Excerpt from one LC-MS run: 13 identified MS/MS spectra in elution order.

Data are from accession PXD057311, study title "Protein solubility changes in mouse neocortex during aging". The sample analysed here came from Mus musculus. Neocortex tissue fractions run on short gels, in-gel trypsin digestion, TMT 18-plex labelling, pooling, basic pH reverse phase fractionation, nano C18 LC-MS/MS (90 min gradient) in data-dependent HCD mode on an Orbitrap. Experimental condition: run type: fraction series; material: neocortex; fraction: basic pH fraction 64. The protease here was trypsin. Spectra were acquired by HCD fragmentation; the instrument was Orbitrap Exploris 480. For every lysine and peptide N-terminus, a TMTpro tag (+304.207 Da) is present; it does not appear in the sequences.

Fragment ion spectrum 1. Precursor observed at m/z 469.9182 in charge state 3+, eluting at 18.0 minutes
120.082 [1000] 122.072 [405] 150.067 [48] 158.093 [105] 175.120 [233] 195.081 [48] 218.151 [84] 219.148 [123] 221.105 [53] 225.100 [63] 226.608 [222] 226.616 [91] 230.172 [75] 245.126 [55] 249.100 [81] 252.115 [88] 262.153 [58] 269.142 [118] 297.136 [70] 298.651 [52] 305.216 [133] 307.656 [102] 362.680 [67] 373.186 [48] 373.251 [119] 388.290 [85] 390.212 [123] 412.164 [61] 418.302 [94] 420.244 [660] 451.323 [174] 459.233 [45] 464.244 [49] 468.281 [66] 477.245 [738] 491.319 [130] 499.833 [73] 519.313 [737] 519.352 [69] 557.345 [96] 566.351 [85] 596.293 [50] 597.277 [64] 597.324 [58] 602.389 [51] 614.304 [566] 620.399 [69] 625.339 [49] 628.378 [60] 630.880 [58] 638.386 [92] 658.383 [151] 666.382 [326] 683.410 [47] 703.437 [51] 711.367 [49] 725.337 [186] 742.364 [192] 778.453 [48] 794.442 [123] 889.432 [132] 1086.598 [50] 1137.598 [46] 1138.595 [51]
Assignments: 120.082 -> imm(F), 477.245 -> y4, 519.313 -> b2, 420.244 -> b1, 614.304 -> y5, 666.382 -> b3, 175.120 -> y1, 742.364 -> y6, 725.337 -> y6-NH3, 305.216 -> whole tag, 889.432 -> y7, 491.319 -> a2, 794.442 -> b4, 390.212 -> y3, 158.093 -> y1-NH3, 307.656 -> y5++, 638.386 -> a3, 362.680 -> y6-H2O++, 597.277 -> y5-NH3, 225.100 -> int(HS), 262.153 -> y2, 245.126 -> y2-NH3, 298.651 -> y5-H2O++, 596.293 -> y5-H2O, 464.244 -> p-NH3+++, 373.186 -> y3-NH3, 459.233 -> y4-H2O
Peptide call: DVFQHSQSR - near certain
Calculated mass: 1406.7227 Da | Precursor mass error: +7.1 ppm | Measured neutral mass: 1406.733 Da

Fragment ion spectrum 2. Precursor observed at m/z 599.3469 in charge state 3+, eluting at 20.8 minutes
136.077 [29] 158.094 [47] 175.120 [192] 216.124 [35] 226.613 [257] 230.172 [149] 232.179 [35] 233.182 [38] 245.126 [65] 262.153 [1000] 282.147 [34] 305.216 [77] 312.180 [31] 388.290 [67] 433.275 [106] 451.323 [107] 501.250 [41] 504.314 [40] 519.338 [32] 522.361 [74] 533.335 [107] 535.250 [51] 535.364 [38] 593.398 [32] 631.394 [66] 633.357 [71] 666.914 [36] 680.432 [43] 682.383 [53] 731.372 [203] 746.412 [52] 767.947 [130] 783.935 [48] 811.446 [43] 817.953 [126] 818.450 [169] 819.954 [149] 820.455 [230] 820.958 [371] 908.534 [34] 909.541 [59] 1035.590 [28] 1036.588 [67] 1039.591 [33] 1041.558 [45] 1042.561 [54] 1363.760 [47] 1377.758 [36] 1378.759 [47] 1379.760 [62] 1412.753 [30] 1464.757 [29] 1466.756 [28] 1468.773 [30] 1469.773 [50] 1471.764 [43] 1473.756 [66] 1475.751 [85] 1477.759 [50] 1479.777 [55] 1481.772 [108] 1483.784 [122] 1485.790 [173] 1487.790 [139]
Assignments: 262.153 -> y2, 731.372 -> y7, 175.120 -> y1, 767.947 -> b9++, 533.335 -> b4++, 433.275 -> b1, 305.216 -> whole tag, 633.357 -> b3, 631.394 -> b6++, 245.126 -> y2-NH3, 682.383 -> y10++, 535.250 -> y5, 1363.760 -> y10, 158.094 -> y1-NH3, 504.314 -> b2, 666.914 -> b7++
Peptide call: QAEKPVASDSR - near certain
Calculated mass: 1795.0085 Da | Precursor mass error: +5.8 ppm | Measured neutral mass: 1795.019 Da

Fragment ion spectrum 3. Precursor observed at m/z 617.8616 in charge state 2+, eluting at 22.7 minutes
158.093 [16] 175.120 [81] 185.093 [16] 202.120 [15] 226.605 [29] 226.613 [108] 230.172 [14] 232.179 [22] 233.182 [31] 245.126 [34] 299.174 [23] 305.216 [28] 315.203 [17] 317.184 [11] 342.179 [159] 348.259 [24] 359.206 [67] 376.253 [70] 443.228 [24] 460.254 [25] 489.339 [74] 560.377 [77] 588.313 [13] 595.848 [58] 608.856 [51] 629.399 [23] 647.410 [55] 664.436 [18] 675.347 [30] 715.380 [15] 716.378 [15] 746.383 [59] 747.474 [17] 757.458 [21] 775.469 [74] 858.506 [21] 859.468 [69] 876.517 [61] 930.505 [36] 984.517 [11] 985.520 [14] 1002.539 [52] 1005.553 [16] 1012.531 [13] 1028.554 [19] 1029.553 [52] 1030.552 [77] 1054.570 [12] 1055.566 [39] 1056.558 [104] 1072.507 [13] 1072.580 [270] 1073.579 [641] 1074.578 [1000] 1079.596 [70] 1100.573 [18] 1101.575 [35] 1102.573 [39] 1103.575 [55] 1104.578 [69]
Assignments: 342.179 -> y3-NH3, 175.120 -> y1, 560.377 -> b3, 489.339 -> b2, 775.469 -> b5, 376.253 -> b1, 859.468 -> y8, 359.206 -> y3, 876.517 -> b6, 746.383 -> y7, 647.410 -> b4, 608.856 -> p-H2O++, 245.126 -> y2-NH3, 675.347 -> y6, 305.216 -> whole tag, 460.254 -> y4, 443.228 -> y4-NH3, 348.259 -> a1, 629.399 -> b4-H2O, 858.506 -> b6-H2O, 757.458 -> b5-H2O, 747.474 -> a5, 158.093 -> y1-NH3, 588.313 -> y5
Peptide call: ALASQTPSR - near certain
Calculated mass: 1233.7002 Da | Precursor mass error: +6.8 ppm | Measured neutral mass: 1233.709 Da

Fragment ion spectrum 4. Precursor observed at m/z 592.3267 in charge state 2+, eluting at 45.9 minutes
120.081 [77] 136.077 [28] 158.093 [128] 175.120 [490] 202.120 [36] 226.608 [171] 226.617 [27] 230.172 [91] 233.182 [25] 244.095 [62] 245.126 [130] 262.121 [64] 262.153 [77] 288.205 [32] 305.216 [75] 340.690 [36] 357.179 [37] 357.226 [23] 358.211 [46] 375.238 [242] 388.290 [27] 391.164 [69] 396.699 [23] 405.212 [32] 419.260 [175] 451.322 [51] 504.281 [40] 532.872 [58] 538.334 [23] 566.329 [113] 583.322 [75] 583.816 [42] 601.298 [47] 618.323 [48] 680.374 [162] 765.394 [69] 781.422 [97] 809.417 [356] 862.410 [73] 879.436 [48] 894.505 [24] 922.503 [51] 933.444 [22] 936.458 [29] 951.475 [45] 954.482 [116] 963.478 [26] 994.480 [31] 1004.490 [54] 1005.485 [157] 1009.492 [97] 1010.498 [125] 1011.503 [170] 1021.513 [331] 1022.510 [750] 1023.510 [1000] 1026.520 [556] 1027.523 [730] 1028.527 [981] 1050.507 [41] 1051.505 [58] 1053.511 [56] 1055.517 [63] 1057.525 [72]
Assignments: 175.120 -> y1, 809.417 -> b4, 375.238 -> y3, 419.260 -> b1, 680.374 -> b3, 245.126 -> y2-NH3, 158.093 -> y1-NH3, 566.329 -> b2, 781.422 -> a4, 120.081 -> imm(F), 262.153 -> y2, 583.322 -> p-H2O++, 305.216 -> whole tag, 391.164 -> int(FNE), 765.394 -> y6, 922.503 -> b5, 618.323 -> y5, 601.298 -> y5-NH3, 358.211 -> y3-NH3, 583.816 -> p-NH3++, 504.281 -> y4, 357.179 -> int(NEL), 894.505 -> a5, 538.334 -> a2, 357.226 -> y3-H2O
Peptide call: NFNELSR - near certain
Calculated mass: 1182.6318 Da | Precursor mass error: +6.0 ppm | Measured neutral mass: 1182.639 Da

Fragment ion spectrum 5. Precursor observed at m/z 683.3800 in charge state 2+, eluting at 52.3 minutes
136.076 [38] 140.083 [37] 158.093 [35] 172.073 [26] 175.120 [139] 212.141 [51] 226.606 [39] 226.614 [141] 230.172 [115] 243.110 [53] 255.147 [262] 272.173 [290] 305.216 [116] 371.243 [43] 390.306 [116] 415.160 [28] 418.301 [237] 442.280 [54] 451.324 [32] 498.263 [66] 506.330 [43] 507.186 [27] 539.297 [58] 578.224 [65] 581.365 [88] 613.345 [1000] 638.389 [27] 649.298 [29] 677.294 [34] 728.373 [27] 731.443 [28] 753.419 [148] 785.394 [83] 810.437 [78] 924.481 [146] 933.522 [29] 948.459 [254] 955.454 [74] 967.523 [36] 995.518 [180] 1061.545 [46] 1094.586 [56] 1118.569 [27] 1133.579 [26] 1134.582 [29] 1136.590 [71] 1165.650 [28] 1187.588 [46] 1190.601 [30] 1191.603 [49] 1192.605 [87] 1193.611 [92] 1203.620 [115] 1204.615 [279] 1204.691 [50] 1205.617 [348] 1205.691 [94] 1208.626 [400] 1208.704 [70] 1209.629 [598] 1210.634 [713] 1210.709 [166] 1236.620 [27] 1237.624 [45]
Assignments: 613.345 -> y6, 272.173 -> y2, 255.147 -> y2-NH3, 948.459 -> y9, 418.301 -> b1, 995.518 -> b7, 753.419 -> b4, 924.481 -> b6, 175.120 -> y1, 390.306 -> a1, 305.216 -> whole tag, 581.365 -> b2, 785.394 -> y8, 810.437 -> b5, 539.297 -> y5-NH3, 1094.586 -> b8, 442.280 -> y4, 243.110 -> int(GNA), 371.243 -> y3, 136.076 -> imm(Y), 967.523 -> a7, 158.093 -> y1-NH3, 638.389 -> b3, 728.373 -> y7, 172.073 -> int(GN)
Peptide call: IYGDGNAVPR - near certain
Calculated mass: 1364.7373 Da | Precursor mass error: +6.0 ppm | Measured neutral mass: 1364.745 Da

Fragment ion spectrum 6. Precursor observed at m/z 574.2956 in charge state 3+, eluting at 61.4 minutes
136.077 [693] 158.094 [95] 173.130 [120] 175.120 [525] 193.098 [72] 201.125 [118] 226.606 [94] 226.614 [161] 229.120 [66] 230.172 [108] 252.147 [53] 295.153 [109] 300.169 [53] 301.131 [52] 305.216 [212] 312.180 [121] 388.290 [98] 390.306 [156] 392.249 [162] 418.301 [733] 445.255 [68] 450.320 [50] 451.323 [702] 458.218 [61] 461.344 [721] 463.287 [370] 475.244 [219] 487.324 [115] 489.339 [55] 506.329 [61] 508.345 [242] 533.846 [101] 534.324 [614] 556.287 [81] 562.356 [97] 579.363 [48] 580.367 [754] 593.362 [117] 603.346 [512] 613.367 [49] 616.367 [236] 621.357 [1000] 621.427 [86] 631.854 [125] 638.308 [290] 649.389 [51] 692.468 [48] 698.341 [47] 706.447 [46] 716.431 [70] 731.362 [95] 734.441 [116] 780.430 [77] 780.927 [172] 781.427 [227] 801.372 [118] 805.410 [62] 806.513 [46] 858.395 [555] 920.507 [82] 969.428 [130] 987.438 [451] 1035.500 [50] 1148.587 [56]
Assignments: 621.357 -> b4, 136.077 -> imm(Y), 534.324 -> b3, 858.395 -> y6, 175.120 -> y1, 603.346 -> b4-H2O, 987.438 -> y7, 463.287 -> b2, 638.308 -> y4, 475.244 -> y3, 305.216 -> whole tag, 392.249 -> b1, 969.428 -> y7-H2O, 312.180 -> y2, 173.130 -> int(SI-CO), 201.125 -> int(SI), 801.372 -> y5, 593.362 -> a4, 734.441 -> b5, 295.153 -> y2-NH3, 158.094 -> y1-NH3, 920.507 -> b7, 716.431 -> b5-H2O, 458.218 -> y3-NH3, 506.329 -> a3, 301.131 -> int(YH), 706.447 -> a5
Peptide call: SAASIEGYYYHR - near certain
Calculated mass: 1719.8541 Da | Precursor mass error: +6.3 ppm | Measured neutral mass: 1719.865 Da

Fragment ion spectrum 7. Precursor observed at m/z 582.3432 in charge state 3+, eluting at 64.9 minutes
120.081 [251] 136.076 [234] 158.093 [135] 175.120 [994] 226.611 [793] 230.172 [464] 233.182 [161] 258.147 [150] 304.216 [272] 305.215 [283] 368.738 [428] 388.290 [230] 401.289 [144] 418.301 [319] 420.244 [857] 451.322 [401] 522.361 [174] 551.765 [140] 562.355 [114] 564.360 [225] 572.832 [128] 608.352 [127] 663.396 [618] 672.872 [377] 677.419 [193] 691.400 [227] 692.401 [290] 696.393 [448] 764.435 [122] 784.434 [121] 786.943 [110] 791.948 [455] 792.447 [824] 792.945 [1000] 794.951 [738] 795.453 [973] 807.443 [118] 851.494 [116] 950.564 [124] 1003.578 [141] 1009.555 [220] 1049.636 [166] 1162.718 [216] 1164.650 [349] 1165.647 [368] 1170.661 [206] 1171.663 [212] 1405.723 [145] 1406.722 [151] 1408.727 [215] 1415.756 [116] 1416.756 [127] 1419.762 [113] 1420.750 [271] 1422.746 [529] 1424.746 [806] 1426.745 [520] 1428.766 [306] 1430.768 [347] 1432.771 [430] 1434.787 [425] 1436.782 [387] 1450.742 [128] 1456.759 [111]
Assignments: 175.120 -> y1, 420.244 -> b1, 663.396 -> y8++, 672.872 -> b6++, 305.215 -> whole tag, 136.076 -> imm(Y), 401.289 -> y3, 158.093 -> y1-NH3, 572.832 -> b4++, 608.352 -> b5++, 764.435 -> y6
Peptide call: DKEYAEIIR - near certain
Calculated mass: 1744.0016 Da | Precursor mass error: +3.5 ppm | Measured neutral mass: 1744.008 Da

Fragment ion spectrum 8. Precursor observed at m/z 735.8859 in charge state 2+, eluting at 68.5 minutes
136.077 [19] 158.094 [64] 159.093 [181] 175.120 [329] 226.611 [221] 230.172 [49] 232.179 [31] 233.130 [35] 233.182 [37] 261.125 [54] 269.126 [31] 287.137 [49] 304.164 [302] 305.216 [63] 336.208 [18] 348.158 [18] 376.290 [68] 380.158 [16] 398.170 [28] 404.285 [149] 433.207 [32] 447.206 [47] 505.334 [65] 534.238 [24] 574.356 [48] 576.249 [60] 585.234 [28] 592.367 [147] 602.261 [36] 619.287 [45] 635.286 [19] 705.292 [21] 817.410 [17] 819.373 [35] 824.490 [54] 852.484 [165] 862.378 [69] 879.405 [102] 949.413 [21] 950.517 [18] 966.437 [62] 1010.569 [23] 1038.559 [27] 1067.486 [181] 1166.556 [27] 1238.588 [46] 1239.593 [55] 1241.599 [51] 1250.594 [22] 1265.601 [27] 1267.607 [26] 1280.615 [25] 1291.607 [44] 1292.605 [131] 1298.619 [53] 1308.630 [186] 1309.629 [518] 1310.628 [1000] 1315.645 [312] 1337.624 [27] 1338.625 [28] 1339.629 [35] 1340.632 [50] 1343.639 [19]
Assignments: 175.120 -> y1, 304.164 -> y2, 1067.486 -> y8, 159.093 -> imm(W), 852.484 -> b5, 404.285 -> b1, 592.367 -> b3, 879.405 -> y6, 862.378 -> y6-NH3, 376.290 -> a1, 505.334 -> b2, 158.094 -> y1-NH3, 305.216 -> whole tag, 966.437 -> y7, 576.249 -> int(PYWE), 824.490 -> a5, 287.137 -> y2-NH3, 574.356 -> b3-H2O, 447.206 -> int(PYW), 619.287 -> y4, 602.261 -> y4-NH3, 433.207 -> y3, 1038.559 -> b6, 534.238 -> int(SPYW), 1010.569 -> a6, 949.413 -> y7-NH3, 705.292 -> int(PYWEE), 136.077 -> imm(Y), 348.158 -> int(SPY)
Peptide call: VTSPYWEER - near certain
Calculated mass: 1469.7475 Da | Precursor mass error: +6.6 ppm | Measured neutral mass: 1469.757 Da

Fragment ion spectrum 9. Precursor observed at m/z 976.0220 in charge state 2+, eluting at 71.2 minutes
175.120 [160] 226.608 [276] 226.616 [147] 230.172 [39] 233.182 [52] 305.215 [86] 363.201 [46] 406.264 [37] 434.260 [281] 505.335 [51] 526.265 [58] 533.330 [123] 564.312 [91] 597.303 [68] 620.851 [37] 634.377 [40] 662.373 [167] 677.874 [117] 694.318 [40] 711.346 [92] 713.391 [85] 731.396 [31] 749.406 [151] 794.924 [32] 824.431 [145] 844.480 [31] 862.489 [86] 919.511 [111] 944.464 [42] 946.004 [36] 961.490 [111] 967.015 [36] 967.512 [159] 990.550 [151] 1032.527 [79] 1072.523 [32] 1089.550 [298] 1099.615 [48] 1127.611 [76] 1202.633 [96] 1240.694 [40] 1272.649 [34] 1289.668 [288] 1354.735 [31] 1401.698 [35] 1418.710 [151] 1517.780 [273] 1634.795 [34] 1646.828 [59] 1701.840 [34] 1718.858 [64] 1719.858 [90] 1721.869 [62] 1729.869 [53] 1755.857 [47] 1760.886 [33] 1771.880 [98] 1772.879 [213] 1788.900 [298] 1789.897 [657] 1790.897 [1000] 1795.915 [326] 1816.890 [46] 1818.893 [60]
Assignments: 1089.550 -> y10, 1289.668 -> y12, 434.260 -> b1, 1517.780 -> y14, 662.373 -> b3, 175.120 -> y1, 967.512 -> p-NH3++, 749.406 -> b4, 1418.710 -> y13, 990.550 -> b7, 824.431 -> y7, 533.330 -> b2, 677.874 -> b10++, 961.490 -> y8, 919.511 -> b6, 1202.633 -> y11, 711.346 -> y6, 564.312 -> b8++, 305.215 -> whole tag, 862.489 -> b5, 713.391 -> b11++, 1032.527 -> y9, 1127.611 -> b8, 597.303 -> y5, 526.265 -> y4, 505.335 -> a2, 1099.615 -> a8, 363.201 -> y3, 944.464 -> y8-NH3, 694.318 -> y6-NH3, 1240.694 -> b9, 634.377 -> a3, 620.851 -> b9++, 406.264 -> a1, 967.015 -> p-H2O++, 1272.649 -> y12-NH3, 1072.523 -> y10-NH3, 794.924 -> b12++, 844.480 -> b5-H2O, 731.396 -> b4-H2O, 1354.735 -> b10
Peptide call: EVESIGAHLNAYSTR - near certain
Calculated mass: 1950.0131 Da | Precursor mass error: +8.4 ppm | Measured neutral mass: 1950.029 Da

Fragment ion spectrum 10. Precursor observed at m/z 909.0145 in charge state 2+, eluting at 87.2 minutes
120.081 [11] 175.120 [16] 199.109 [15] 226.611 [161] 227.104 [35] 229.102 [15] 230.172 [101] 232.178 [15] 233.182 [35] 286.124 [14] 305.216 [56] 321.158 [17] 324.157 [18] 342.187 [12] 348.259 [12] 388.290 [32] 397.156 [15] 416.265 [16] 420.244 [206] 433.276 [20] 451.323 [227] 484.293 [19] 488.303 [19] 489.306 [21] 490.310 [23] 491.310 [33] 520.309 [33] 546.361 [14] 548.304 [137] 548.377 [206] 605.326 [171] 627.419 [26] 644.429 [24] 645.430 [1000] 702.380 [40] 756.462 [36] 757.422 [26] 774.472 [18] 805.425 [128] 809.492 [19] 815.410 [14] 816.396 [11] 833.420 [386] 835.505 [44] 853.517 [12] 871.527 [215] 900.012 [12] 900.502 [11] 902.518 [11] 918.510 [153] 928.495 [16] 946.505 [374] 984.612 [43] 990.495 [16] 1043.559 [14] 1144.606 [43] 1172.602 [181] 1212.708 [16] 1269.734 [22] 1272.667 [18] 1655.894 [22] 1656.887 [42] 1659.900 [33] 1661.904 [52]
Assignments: 645.430 -> y3, 833.420 -> b5, 946.505 -> b6, 451.323 -> y1, 871.527 -> y5, 420.244 -> b1, 548.377 -> y2, 1172.602 -> b8, 605.326 -> b3, 918.510 -> a6, 548.304 -> b2, 805.425 -> a5, 305.216 -> whole tag, 1144.606 -> a8, 984.612 -> y6, 702.380 -> b4, 756.462 -> y4-H2O, 227.104 -> int(PE), 520.309 -> a2, 627.419 -> y3-H2O, 1269.734 -> y9, 484.293 -> y6-NH3++, 324.157 -> int(PEP), 774.472 -> y4, 928.495 -> b6-H2O, 1212.708 -> y8, 229.102 -> int(PM), 199.109 -> int(PE-CO), 1043.559 -> b7, 286.124 -> int(GPM), 815.410 -> b5-H2O, 342.187 -> int(PML), 900.012 -> p-H2O++, 853.517 -> y5-H2O, 900.502 -> p-NH3++, 816.396 -> b5-NH3
Peptide call: DQGPMLPEPPK - near certain
Calculated mass: 1816.0050 Da | Precursor mass error: +5.2 ppm | Measured neutral mass: 1816.014 Da

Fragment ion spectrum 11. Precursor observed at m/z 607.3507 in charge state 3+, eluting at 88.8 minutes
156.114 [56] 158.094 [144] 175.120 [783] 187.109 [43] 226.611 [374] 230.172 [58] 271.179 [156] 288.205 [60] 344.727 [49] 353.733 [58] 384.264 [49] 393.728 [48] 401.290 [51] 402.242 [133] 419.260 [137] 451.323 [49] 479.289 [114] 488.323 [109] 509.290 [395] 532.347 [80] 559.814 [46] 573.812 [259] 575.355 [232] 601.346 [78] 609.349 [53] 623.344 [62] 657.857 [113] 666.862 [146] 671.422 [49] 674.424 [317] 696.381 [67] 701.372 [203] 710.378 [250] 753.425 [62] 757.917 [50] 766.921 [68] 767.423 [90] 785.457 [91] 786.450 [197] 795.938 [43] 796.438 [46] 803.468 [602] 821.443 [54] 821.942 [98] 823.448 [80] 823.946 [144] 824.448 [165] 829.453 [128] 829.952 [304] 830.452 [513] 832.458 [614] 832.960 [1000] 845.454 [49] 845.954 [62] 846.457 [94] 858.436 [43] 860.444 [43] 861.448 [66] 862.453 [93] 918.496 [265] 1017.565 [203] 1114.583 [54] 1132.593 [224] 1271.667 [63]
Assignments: 175.120 -> y1, 803.468 -> b4, 509.290 -> b6++, 674.424 -> y6, 918.496 -> y8, 573.812 -> b7++, 710.378 -> b10++, 575.355 -> y5, 1132.593 -> y10, 1017.565 -> b6, 701.372 -> b10-H2O++, 786.450 -> b4-NH3, 271.179 -> y2-NH3, 666.862 -> b9++, 158.094 -> y1-NH3, 419.260 -> b1, 402.242 -> b4++, 657.857 -> b9-H2O++, 488.323 -> y4, 767.423 -> b11++ isotope, 532.347 -> b2, 601.346 -> p-H2O+++, 766.921 -> b11++, 1271.667 -> y11-NH3, 623.344 -> b8++, 288.205 -> y2, 1114.583 -> y10-H2O, 401.290 -> y3, 757.917 -> b11-H2O++, 384.264 -> y3-NH3, 344.727 -> b3++, 671.422 -> b3-NH3, 393.728 -> b4-NH3++, 187.109 -> int(VS)
Peptide call: NLRDVDEVSSLLR - near certain
Calculated mass: 1819.0124 Da | Precursor mass error: +9.8 ppm | Measured neutral mass: 1819.030 Da

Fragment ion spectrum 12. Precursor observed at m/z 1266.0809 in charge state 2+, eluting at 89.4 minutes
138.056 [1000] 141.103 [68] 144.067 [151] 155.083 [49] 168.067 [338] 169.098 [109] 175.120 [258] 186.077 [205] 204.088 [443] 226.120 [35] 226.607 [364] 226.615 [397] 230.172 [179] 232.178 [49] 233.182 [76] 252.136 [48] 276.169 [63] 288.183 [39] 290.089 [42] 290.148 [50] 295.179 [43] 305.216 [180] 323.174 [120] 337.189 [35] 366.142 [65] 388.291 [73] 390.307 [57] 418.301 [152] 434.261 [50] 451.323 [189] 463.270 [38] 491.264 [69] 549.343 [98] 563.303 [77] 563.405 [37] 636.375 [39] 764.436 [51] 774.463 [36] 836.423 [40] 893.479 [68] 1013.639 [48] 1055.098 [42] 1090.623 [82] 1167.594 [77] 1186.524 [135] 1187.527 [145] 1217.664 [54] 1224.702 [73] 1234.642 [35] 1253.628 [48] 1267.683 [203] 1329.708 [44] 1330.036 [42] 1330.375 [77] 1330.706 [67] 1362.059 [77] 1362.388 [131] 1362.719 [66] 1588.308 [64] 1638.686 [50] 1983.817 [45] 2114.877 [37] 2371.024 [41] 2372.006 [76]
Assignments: 175.120 -> y1, 305.216 -> whole tag, 418.301 -> b1, 1187.527 -> y10 isotope, 1186.524 -> y10, 549.343 -> b2, 893.479 -> b5, 276.169 -> y2, 390.307 -> a1, 764.436 -> b4, 1638.686 -> y14, 636.375 -> b3
Peptide call: LMSQESYSDMSSQSFNETR - very likely
Calculated mass: 2530.1277 Da | Precursor mass error: +7.7 ppm | Measured neutral mass: 2530.147 Da

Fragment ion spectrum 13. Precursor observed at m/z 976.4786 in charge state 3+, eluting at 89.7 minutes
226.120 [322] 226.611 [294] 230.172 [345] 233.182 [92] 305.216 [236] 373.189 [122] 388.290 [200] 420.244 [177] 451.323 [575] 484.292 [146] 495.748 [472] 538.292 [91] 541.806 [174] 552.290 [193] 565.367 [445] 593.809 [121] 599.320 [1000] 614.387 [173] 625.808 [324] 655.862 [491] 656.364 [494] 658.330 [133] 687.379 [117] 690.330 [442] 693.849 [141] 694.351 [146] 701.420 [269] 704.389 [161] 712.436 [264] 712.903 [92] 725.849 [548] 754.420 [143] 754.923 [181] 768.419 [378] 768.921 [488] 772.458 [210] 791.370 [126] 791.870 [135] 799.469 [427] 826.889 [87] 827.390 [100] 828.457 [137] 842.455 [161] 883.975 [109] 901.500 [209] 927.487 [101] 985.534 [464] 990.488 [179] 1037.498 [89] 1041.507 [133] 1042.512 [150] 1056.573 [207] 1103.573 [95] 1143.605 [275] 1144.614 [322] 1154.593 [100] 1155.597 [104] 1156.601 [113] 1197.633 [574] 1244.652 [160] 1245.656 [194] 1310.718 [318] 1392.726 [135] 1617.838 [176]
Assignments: 451.323 -> y1, 725.849 -> b11++, 495.748 -> b7++, 690.330 -> b10++, 625.808 -> b9++, 701.420 -> y3, 305.216 -> whole tag, 772.458 -> y4, 901.500 -> y5, 552.290 -> b8++, 990.488 -> b7, 614.387 -> y2, 791.870 -> b12++ isotope, 791.370 -> b12++, 687.379 -> b4, 827.390 -> b13++ isotope, 1103.573 -> b8, 826.889 -> b13++
Peptide call: ASSHSTDLM[Oxidation]EAMAMGSVEASYK - near certain
Calculated mass: 2926.4008 Da | Precursor mass error: +4.5 ppm | Measured neutral mass: 2926.414 Da